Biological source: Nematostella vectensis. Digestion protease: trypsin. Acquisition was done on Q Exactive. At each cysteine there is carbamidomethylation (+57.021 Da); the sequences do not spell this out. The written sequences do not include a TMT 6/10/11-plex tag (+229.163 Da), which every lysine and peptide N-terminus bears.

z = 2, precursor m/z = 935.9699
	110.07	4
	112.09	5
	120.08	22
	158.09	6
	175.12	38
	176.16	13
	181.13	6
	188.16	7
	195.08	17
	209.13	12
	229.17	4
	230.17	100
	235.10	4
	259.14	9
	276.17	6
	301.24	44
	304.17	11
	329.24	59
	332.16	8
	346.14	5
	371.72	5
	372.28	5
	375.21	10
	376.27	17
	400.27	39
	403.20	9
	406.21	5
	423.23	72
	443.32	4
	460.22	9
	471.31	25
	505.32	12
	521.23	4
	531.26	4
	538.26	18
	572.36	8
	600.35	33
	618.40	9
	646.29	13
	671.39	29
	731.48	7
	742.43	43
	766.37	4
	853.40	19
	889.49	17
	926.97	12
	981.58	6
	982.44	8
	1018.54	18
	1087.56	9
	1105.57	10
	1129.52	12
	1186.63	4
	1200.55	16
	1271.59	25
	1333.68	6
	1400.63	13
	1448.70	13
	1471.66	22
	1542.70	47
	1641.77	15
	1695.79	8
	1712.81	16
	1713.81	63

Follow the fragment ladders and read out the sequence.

A neutral mass of 1869.925 Da follows from the precursor at m/z 935.9699 with charge 2+.

From a start of water plus a proton (19.018), the y ions read from the C-terminal end:
y1 175.12: +156.10 = R
y2 276.17: +101.05 = T
y3 423.23: +147.06 = F
y4 538.26: +115.03 = D
y6 766.37: +228.11 = possibly D + L/I, or E + V, or M + P
y7 853.40: +87.03 = S
y8 982.44: +129.04 = E
y9 1129.52: +147.08 = F
y10 1200.55: +71.03 = A
y11 1271.59: +71.04 = A
y12 1400.63: +129.04 = E
y13 1471.66: +71.03 = A
y14 1542.70: +71.04 = A
MH+ - last y ion: 328.23 = V with the terminal +229.16

With a proton (1.007) as the starting point, the b ladder from the N-terminus reads:
b1 329.24: +328.23 = V with the terminal +229.16
b2 400.27: +71.03 = A
b3 471.31: +71.04 = A
b4 600.35: +129.04 = E
b5 671.39: +71.04 = A
b6 742.43: +71.04 = A
b7 889.49: +147.06 = F
b8 1018.54: +129.05 = E
b9 1105.57: +87.03 = S
b11 1333.68: +228.11 = possibly D + L/I, or E + V, or M + P
b12 1448.70: +115.02 = D
MH+ minus water minus the last b ion: 404.22 = an open gap

The steps fix VAAEAAFES[228.11]DFTR, where a mass stands for residues that they leave open.

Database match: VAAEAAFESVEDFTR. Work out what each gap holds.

The gap of 228.11 is VE, calculated 228.111.
Total: 1869.931 Da calculated, 1869.925 Da from the precursor.

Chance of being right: 99%
Fragment annotation: imm. R-NH3 112.09, imm. F 120.08, y1-NH3 158.09, y1 175.12, whole tag 230.17, y2-NH3 259.14, y2 276.17, a1 301.24, b1 329.24, a2 372.28, b2 400.27, y3-NH3 406.21, y3 423.23, a3 443.32, b3 471.31, y4-NH3 521.23, y4 538.26, a4 572.36, b4 600.35, b5 671.39, b6 742.43, y6 766.37, y7 853.40, b7 889.49, precursor-H2O²⁺ 926.97, y8 982.44, b8 1018.54, b9-H2O 1087.56, b9 1105.57, y9 1129.52, b10-H2O 1186.63, y10 1200.55, y11 1271.59, b11 1333.68, y12 1400.63, b12 1448.70, y13 1471.66, y14 1542.70